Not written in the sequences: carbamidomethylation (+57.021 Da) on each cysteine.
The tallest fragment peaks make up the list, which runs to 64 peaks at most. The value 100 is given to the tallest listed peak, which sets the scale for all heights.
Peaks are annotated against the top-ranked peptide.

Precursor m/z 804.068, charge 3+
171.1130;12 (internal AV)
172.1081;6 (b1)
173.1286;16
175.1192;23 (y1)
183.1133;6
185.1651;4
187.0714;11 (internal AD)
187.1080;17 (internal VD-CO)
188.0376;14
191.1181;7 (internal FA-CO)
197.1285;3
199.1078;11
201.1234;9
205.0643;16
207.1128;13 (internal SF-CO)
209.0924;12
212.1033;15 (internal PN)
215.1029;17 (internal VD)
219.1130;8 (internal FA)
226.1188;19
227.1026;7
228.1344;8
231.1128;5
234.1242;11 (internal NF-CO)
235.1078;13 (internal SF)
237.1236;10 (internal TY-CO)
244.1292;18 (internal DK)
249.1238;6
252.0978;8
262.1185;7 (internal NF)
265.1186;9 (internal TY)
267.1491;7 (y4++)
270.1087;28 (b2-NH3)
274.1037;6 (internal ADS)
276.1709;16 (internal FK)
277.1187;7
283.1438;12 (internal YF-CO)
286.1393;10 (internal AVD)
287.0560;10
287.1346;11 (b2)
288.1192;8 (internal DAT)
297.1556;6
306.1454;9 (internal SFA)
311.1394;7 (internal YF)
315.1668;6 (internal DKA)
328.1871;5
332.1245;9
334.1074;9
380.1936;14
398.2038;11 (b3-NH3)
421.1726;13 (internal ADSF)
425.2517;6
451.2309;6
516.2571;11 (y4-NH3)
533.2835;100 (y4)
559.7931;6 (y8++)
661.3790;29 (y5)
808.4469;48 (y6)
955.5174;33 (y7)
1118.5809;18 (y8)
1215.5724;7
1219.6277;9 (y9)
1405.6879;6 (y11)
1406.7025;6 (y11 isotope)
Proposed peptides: {"[Carbamyl]-KDKADSFAVDATYFFKPNFR": "fairly confident"}
Chemical formula: C112H160N28O32 | Theoretical neutral mass: 2409.1753 Da | Explained intensity: 73% | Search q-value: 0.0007 | Taxon: Vibrio anguillarum | Measured neutral mass: 2409.182 Da | Order not shown by the fragments: K3-V9, D10-A11, P17-F19

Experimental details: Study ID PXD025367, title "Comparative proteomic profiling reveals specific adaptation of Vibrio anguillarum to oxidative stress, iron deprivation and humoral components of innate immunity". Sample source (organism): Vibrio anguillarum. Digestion enzyme: trypsin. Mass spectrometer: Q Exactive. Fragmentation method: HCD.